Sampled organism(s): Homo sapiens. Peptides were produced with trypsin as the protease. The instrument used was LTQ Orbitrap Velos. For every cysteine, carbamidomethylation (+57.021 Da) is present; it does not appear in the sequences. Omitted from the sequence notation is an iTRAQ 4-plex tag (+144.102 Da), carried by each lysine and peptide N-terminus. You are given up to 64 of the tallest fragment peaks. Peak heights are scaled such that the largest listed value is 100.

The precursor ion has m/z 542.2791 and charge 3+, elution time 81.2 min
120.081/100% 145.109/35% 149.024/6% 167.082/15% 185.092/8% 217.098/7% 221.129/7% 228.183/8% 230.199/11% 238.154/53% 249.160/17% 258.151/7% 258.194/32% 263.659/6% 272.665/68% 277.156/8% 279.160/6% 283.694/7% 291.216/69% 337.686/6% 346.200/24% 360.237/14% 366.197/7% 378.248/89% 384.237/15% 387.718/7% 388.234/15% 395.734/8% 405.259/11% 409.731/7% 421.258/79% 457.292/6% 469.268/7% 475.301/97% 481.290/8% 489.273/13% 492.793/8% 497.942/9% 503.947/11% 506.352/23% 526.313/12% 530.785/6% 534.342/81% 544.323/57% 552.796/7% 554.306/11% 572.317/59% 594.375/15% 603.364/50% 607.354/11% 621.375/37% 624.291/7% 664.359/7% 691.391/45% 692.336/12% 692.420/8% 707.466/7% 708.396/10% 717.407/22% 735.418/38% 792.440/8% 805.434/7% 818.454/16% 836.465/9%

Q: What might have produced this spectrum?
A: IYISNTFS(ph)PSK, 0.99

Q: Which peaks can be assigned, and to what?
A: 120.081 [immonium F] | 145.109 [cleaved tag] | 167.082 [PS-H2O internal] | 185.092 [PS internal] | 230.199 [a1] | 238.154 [y3^2+] | 249.160 [YI-CO internal] | 258.194 [b1] | 272.665 [y4-H3PO4^2+] | 277.156 [YI internal] | 291.216 [y1] | 346.200 [y5-H3PO4^2+] | 360.237 [y2-H2O] | 378.248 [y2] | 421.258 [b2] | 457.292 [y3-H2O] | 475.301 [y3] | 506.352 [a3] | 534.342 [b3] | 544.323 [y4-H3PO4] | 603.364 [b4-H2O] | 621.375 [b4] | 624.291 [y4-H2O] | 691.391 [y5-H3PO4] | 717.407 [b5-H2O] | 735.418 [b5] | 792.440 [y6-H3PO4] | 818.454 [b6-H2O] | 836.465 [b6]

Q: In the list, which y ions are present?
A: y1, y2 and y3.

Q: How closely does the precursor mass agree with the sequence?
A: The error is +0.1 ppm, given a calculated m/z of 542.2790.

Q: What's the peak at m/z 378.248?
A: m/z 378.248 is y2: the last 2 residues (SK), charge 1+.